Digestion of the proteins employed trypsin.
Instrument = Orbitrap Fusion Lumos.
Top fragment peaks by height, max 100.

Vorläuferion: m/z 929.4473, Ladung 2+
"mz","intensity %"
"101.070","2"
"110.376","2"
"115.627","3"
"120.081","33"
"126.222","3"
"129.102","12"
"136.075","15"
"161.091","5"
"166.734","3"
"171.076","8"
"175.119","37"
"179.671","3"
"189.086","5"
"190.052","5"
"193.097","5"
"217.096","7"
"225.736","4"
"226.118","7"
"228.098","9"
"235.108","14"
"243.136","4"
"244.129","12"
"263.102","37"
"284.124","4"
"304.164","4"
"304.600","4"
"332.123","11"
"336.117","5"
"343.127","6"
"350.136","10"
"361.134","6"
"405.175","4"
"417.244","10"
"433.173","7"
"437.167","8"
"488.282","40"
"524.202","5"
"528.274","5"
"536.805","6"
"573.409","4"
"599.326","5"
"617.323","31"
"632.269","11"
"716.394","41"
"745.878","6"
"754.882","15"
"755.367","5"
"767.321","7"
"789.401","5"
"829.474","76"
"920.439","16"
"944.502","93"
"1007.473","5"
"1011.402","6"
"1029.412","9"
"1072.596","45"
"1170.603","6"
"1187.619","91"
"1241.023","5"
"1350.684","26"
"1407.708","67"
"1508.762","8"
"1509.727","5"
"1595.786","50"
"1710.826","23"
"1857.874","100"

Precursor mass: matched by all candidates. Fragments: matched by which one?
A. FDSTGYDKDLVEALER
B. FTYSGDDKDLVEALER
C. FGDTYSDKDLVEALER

Answer: A

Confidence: 99%
Peaks accounted for: Imm-F 120.08, Imm-Y 136.08, ST-CO internal 161.09, ST-H2O internal 171.08, y1 175.12, ST internal 189.09, a2 235.11, DK internal 244.13, b2 263.10, y2 304.16, b3-H2O 332.12, GYD internal 336.12, b3 350.14, DSTG internal 361.13, y3 417.24, b4-H2O 433.17, TGYD internal 437.17, y4 488.28, y9++ 536.81, y5 617.32, y6 716.39, y13-H2O++ 745.88, y13++ 754.88, y7 829.47, parent-H2O++ 920.44, y8 944.50, b9-H2O 1011.40, b9 1029.41, y9 1072.60, y10-NH3 1170.60, y10 1187.62, y11 1350.68, y12 1407.71, y13 1508.76, y14 1595.79, y15 1710.83, parent 1857.87